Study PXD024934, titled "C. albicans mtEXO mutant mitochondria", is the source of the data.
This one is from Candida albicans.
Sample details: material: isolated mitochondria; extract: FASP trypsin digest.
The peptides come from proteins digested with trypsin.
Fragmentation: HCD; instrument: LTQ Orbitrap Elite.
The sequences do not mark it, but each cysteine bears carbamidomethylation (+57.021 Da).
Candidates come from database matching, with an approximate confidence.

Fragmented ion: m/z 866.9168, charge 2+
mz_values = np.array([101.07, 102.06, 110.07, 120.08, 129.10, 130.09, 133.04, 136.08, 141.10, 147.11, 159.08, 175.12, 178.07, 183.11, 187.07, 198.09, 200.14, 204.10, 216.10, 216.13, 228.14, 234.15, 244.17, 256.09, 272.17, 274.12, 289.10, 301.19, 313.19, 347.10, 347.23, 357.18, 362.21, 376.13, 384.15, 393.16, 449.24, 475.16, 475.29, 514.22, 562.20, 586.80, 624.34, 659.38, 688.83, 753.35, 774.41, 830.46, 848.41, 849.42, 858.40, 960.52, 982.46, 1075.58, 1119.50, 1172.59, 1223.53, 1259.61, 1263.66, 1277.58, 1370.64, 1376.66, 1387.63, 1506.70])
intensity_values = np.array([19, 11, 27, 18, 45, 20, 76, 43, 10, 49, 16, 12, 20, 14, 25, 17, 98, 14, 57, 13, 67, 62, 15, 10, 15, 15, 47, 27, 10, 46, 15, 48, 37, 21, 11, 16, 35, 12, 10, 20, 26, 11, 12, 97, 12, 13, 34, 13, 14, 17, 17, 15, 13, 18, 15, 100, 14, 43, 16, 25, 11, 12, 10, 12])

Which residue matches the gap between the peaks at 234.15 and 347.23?
The spacing of 113.08 matches leucine or isoleucine (L/I), whose residue mass is 113.08.

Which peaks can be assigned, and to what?
102.06 (immonium E); 110.07 (immonium H); 129.10 (y1-H2O); 130.09 (y1-NH3); 136.08 (immonium Y); 147.11 (y1); 200.14 (a2); 216.13 (y2-H2O); 228.14 (b2); 234.15 (y2); 347.23 (y3); 357.18 (b3); 624.34 (y5); 688.83 (y12(2+)); 753.35 (y13(2+)); 858.40 (precursor-NH3(2+)); 982.46 (y8); 1119.50 (y9); 1223.53 (b11); 1277.58 (y11); 1376.66 (y12)

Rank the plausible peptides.
  NIEVGTHENDNYLSK (very strong)
Further peaks fit a co-eluting peptide: DACQSPDSVDPISSQK (2+), giving 187.07 (b2); 347.10 (b3); 362.21 (y3); 449.24 (y4); 475.16 (b4); 562.20 (b5); 659.38 (y6); 774.41 (y7); 1172.59 (y11)